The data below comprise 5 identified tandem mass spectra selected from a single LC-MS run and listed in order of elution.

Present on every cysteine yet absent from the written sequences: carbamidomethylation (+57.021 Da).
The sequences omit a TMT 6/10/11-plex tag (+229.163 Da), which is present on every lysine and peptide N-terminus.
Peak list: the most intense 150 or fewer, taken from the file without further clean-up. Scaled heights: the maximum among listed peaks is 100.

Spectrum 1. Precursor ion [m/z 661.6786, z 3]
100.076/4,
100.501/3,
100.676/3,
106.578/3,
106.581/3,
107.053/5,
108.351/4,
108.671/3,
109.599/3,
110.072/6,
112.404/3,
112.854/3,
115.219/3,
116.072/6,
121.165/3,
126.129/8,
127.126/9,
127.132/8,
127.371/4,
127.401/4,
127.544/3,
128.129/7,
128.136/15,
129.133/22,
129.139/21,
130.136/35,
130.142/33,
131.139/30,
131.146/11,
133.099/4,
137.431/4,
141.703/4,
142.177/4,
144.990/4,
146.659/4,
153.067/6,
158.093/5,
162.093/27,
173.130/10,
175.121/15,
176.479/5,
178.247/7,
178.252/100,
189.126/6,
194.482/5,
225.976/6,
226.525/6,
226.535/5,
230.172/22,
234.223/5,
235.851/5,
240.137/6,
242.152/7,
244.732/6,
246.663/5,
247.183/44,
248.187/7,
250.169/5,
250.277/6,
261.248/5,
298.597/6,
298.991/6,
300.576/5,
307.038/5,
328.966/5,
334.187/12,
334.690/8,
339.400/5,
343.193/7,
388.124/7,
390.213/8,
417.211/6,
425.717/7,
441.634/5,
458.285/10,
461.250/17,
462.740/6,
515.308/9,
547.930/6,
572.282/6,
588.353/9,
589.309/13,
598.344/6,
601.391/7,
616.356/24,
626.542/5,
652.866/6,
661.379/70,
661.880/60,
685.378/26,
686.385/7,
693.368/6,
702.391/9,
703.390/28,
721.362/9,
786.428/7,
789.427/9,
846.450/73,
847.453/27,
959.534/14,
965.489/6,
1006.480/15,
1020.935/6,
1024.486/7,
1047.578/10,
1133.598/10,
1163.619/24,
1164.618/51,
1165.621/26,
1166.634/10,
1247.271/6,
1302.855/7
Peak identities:
175.121,y1 +R
390.213,y3 +TN
461.250,y4 +A
589.309,y5 +Q
702.391,y6 +I
789.427,y7 +S
846.450,y8 +G
959.534,y9 +I
1133.598,y11 +SS
458.285,b2 +ID
515.308,b3 +G
616.356,b4 +T
703.390,b5 +S
1024.486,b8 +M(+15.99)SS
158.093,y1-NH3
572.282,y5-NH3
598.344,b4-H2O
685.378,b5-H2O
786.428,b6-CH4SO
1006.480,b8-H2O
230.172,intact tag
126.129,reporter
127.126,reporter
127.132,reporter
128.129,reporter
128.136,reporter
129.133,reporter
129.139,reporter
130.136,reporter
130.142,reporter
131.139,reporter
131.146,reporter
686.385,b5-H2O 13C
847.453,y8 13C
Leading candidate: IDGTSM(+15.99)SSIGSIQATNR (0.99)
Bond coverage: 13 of 16 | Order not shown by the fragments: I1-D2, T15-N16

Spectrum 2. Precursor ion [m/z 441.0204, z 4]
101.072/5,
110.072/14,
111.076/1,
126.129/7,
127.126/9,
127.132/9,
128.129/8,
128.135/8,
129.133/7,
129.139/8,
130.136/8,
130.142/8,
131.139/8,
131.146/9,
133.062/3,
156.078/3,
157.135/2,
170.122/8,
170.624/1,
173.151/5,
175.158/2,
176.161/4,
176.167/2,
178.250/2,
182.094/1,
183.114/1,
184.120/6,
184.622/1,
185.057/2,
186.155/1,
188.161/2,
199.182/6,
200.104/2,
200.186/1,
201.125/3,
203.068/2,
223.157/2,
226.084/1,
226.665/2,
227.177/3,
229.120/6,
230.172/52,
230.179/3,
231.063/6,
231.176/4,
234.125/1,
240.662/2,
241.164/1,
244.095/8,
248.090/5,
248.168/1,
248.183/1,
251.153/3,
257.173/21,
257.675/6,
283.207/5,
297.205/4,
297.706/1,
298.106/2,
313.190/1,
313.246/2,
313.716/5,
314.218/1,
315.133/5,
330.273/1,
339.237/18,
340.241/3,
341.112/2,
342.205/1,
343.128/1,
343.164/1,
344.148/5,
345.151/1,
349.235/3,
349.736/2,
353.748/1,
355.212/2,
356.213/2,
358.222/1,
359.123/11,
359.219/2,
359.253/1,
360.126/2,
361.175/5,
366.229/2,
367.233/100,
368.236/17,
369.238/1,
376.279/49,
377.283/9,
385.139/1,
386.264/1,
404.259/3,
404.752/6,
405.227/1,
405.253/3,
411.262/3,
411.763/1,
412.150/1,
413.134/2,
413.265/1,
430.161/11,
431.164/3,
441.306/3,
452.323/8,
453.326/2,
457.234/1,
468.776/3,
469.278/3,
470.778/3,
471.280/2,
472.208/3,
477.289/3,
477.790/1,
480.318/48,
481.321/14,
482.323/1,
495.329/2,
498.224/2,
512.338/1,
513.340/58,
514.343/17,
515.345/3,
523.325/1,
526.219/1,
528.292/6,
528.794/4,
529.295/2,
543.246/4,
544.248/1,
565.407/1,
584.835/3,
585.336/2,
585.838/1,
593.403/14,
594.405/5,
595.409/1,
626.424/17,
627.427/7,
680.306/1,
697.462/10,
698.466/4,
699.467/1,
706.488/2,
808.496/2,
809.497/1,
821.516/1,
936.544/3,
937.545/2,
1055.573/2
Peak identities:
376.279,y1 +K
513.340,y2 +H
257.173,y2^2
626.424,y3 +L
313.716,y3^2
697.462,y4 +A
349.235,y4^2
413.265,y5^2 +Q
470.778,y6^2 +D
1055.573,y7 +D
528.292,y7^2
584.835,y8^2 +L
367.233,b1 +H
184.120,b1^2
480.318,b2 +I
240.662,b2^2
593.403,b3 +L
297.205,b3^2
706.488,b4 +L
353.748,b4^2
821.516,b5 +D
411.262,b5^2
936.544,b6 +D
468.776,b6^2
359.253,y1-NH3
495.329,y2-H2O
808.496,y5-NH3
404.752,y5-NH3^2
339.237,a1
452.323,a2
565.407,a3
199.182,int IL-CO
200.104,int QA
201.125,int LD-CO
203.068,int DD-CO
223.157,int LH-CO
227.177,int IL
229.120,int LD
231.063,int DD
244.095,int DQ
251.153,int LH
313.190,int QAL
315.133,int DQA
342.205,int LLD
344.148,int LDD
359.123,int DDQ
430.161,int DDQA
457.234,int LLDD
472.208,int LDDQ
101.072,imm(Q)
110.072,imm(H)
230.172,intact tag
126.129,reporter
127.126,reporter
127.132,reporter
128.129,reporter
128.135,reporter
129.133,reporter
129.139,reporter
130.136,reporter
130.142,reporter
131.139,reporter
131.146,reporter
111.076,imm(H) 13C
184.622,b1^2 13C
200.186,int IL-CO 13C
231.176,intact tag 13C
241.164,b2^2 13C
257.675,y2^2 13C
297.706,b3^2 13C
314.218,y3^2 13C
340.241,a1 13C
345.151,int LDD 13C
349.736,y4^2 13C
360.126,int DDQ 13C
368.236,b1 13C
369.238,b1 13C2
377.283,y1 13C
405.253,y5-NH3^2 13C
411.763,b5^2 13C
431.164,int DDQA 13C
453.326,a2 13C
469.278,b6^2 13C
471.280,y6^2 13C
481.321,b2 13C
482.323,b2 13C2
514.343,y2 13C
515.345,y2 13C2
528.794,y7^2 13C
529.295,y7^2 13C2
585.336,y8^2 13C
585.838,y8^2 13C2
594.405,b3 13C
595.409,b3 13C2
627.427,y3 13C
698.466,y4 13C
699.467,y4 13C2
809.497,y5-NH3 13C
937.545,b6 13C
Leading candidate: HILLDDQALHK (0.99)
Bond coverage: 10 of 10 | Order not shown by the fragments: none

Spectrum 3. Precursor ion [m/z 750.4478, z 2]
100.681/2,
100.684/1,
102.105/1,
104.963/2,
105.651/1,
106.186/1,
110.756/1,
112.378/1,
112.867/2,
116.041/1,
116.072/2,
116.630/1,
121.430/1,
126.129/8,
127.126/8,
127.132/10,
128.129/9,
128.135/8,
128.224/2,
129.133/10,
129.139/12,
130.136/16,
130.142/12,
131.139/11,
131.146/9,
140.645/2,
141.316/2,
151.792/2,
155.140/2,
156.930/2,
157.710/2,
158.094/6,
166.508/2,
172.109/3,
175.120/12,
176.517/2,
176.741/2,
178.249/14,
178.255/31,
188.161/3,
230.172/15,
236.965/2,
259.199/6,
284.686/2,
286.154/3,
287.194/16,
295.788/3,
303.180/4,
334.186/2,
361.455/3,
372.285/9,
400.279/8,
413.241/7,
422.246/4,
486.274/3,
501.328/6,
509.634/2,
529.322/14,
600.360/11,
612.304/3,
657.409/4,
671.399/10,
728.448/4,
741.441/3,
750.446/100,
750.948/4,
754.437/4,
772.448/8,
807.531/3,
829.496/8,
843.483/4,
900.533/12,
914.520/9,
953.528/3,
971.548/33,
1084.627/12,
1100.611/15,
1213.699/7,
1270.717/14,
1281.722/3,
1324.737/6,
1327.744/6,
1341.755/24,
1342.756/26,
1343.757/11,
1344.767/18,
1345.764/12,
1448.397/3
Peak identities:
175.120,y1 +R
303.180,y3 +AG
657.409,y7
728.448,y8 +A
829.496,y9 +T
900.533,y10 +A
1100.611,y12 +EA
1213.699,y13 +I
287.194,b1 +G
400.279,b2 +I
529.322,b3 +E
600.360,b4 +A
671.399,b5 +A
772.448,b6 +T
843.483,b7 +A
914.520,b8 +A
971.548,b9 +G
1084.627,b10 +I
158.094,y1-NH3
286.154,y3-NH3
754.437,b6-H2O
953.528,b9-H2O
259.199,a1
372.285,a2
501.328,a3
741.441,parent-H2O^2
750.446,parent^2
230.172,intact tag
126.129,reporter
127.126,reporter
127.132,reporter
128.129,reporter
128.135,reporter
129.133,reporter
129.139,reporter
130.136,reporter
130.142,reporter
131.139,reporter
131.146,reporter
750.948,parent^2 13C
Leading candidate: GIEAATAAGIIAGR (0.99)
Bond coverage: 12 of 13 | Order not shown by the fragments: A12-G13

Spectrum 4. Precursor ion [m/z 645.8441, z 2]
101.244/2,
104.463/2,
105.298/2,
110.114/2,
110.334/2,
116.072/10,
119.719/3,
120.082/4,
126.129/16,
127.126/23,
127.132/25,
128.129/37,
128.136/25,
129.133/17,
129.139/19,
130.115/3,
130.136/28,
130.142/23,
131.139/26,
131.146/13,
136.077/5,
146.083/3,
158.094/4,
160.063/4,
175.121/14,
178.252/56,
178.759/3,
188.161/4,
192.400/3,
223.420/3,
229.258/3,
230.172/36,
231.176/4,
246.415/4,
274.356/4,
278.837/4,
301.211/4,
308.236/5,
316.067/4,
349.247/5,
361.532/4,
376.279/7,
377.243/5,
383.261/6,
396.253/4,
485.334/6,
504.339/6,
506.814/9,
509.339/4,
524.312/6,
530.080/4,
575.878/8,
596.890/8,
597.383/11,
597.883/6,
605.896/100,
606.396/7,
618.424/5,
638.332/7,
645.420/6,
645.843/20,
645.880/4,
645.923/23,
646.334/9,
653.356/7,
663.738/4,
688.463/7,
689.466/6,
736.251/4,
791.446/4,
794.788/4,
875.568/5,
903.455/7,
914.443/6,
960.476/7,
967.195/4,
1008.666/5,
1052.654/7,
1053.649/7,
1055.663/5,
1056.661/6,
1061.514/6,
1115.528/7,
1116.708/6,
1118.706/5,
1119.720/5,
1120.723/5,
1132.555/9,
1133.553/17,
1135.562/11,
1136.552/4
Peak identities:
175.121,y1 +R
638.332,y6
914.443,y8 +FE
377.243,b1 +F
524.312,b2 +F
653.356,b3 +E
903.455,b5 +YS
960.476,b6 +G
158.094,y1-NH3
349.247,a1
645.843,parent^2
120.082,imm(F)
136.077,imm(Y)
230.172,intact tag
126.129,reporter
127.126,reporter
127.132,reporter
128.129,reporter
128.136,reporter
129.133,reporter
129.139,reporter
130.136,reporter
130.142,reporter
131.139,reporter
131.146,reporter
231.176,intact tag 13C
Leading candidate: FFEYSGVGR (0.90)
Bond coverage: 6 of 8 | Order not shown by the fragments: Y4-S5, V7-G8

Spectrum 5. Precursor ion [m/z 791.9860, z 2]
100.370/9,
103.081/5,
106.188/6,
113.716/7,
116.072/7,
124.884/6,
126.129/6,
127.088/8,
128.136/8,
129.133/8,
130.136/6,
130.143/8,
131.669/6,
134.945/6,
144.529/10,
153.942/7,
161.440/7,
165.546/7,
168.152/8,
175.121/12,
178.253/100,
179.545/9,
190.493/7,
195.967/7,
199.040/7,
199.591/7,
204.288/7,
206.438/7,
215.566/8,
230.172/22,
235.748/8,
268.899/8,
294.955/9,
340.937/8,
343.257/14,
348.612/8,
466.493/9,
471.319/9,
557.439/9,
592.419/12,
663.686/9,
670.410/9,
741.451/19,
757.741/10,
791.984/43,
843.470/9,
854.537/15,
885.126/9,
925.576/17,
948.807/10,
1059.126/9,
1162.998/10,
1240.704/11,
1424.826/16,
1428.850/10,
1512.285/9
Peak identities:
175.121,y1 +R
1240.704,y11
343.257,b1 +L
471.319,b2 +Q
670.410,b4 +QA
741.451,b5 +A
854.537,b6 +L
925.576,b7 +A
791.984,parent^2
230.172,intact tag
126.129,reporter
128.136,reporter
129.133,reporter
130.136,reporter
130.143,reporter
Leading candidate: LQQAALAIQLER (0.99)
Bond coverage: 7 of 11 | Order not shown by the fragments: Q3-A4, I8-E11

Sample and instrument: Sample: Desulfitobacterium hafniense DCB-2. Cell pellets sonicated, SDS-solubilised, FASP digestion with Lys-C/trypsin, TMT10plex labelling, pooled, OFF-Gel fractionation into 12 fractions; nano RP C18 LC on Orbitrap Fusion Lumos, top-speed DDA with HCD. Sample conditions: strain: DCB-2; material: cells; extract: OFF-Gel peptide fraction; fraction: 08. Proteolysis was carried out with trypsin. Instrument: Orbitrap Fusion Lumos, HCD.